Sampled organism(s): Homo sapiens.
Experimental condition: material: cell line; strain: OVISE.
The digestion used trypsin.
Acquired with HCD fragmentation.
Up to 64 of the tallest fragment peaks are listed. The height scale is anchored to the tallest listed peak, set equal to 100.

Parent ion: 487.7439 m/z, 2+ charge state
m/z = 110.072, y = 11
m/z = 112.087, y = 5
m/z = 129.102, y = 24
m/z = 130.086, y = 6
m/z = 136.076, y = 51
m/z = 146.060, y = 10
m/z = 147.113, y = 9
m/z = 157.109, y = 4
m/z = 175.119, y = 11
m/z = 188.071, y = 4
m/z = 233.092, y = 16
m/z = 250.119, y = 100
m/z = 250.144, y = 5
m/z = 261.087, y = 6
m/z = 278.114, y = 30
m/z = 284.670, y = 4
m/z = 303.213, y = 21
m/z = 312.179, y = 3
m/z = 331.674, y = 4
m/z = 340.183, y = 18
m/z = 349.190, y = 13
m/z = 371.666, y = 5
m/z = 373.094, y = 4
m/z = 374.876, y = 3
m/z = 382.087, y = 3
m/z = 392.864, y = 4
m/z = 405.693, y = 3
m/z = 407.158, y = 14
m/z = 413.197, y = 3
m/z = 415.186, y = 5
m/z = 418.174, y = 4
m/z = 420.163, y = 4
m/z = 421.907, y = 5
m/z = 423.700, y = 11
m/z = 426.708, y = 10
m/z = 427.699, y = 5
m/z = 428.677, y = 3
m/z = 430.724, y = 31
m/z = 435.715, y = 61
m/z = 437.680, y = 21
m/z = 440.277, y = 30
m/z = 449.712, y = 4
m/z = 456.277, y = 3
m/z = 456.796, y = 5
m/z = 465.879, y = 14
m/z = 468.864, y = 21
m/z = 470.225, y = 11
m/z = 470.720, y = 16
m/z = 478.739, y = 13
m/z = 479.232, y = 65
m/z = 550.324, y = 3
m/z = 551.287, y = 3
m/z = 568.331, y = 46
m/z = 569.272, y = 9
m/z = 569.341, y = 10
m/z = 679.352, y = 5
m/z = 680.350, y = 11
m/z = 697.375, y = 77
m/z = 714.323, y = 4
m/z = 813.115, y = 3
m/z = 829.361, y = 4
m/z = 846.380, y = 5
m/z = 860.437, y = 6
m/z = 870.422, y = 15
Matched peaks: 110.072: imm(H) | 112.087: imm(R-NH3) | 129.102: y1-H2O | 130.086: y1-NH3 | 136.076: imm(Y) | 147.113: y1 | 250.119: a2 | 261.087: b2-NH3 | 278.114: b2 | 284.670: y4(2+) | 303.213: y2 | 340.183: y5-H2O(2+) | 349.190: y5(2+) | 405.693: b6-H2O(2+) | 407.158: b3 | 430.724: y6(2+) | 440.277: y3 | 478.739: p-H2O(2+) | 479.232: p-NH3(2+) | 550.324: y4-H2O | 568.331: y4 | 680.350: y5-NH3 | 697.375: y5 | 860.437: y6
Sequences that fit:
1. NYEQHRK (confidence 0.99)
PTMs: none; Theoretical neutral mass: 973.4730 Da; Mass error: +0.3 ppm; Matched intensity: 64%; Cleavages seen: 6 of 6; Protein: Kazrin (KAZN, Q674X7); Taxon: Homo sapiens; Order not shown by the fragments: none